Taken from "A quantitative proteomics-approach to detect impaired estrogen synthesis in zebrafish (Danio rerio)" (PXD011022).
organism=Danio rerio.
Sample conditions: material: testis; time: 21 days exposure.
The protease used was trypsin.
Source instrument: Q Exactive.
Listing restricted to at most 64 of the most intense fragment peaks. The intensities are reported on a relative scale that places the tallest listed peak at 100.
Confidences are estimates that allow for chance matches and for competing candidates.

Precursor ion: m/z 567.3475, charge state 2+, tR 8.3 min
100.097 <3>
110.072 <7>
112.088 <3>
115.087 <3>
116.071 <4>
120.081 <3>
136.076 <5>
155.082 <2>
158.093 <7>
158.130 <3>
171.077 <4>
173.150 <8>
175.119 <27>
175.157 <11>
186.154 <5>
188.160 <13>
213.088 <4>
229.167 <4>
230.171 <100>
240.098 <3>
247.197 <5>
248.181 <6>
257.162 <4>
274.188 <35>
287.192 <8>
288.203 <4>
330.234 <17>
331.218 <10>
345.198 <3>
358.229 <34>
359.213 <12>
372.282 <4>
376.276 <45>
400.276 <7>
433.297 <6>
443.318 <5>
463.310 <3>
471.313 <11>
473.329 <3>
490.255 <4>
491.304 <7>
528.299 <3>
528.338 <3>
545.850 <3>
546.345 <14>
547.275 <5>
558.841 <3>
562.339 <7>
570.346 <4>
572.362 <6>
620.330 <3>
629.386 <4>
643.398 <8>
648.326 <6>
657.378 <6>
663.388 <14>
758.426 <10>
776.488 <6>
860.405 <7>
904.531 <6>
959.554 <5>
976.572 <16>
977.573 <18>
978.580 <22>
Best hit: [+229.1629]-GALTADK[+229.1629], 0.99
PTMs: a TMT 6/10/11-plex tag on the N-terminus and a TMT 6/10/11-plex tag on K7
Chemical formula: C44[13C]8H90N10[15N]2O15
Precursor mass error: -4.7 ppm
Cleavages seen: 6 of 6
Source protein: Dynein axonemal heavy chain 17 (dnah9, A0AB13A7H0)
Species: Danio rerio
Precursor neutral mass: 1132.680 Da
Assigned peaks: 230.171: tag ion | 287.192: b1 | 330.234: a2 | 358.229: b2 | 376.276: y1 | 443.318: a3 | 471.313: b3 | 491.304: y2 | 558.841: parent-NH3²⁺ | 562.339: y3 | 572.362: b4 | 643.398: b5 | 663.388: y4 | 758.426: b6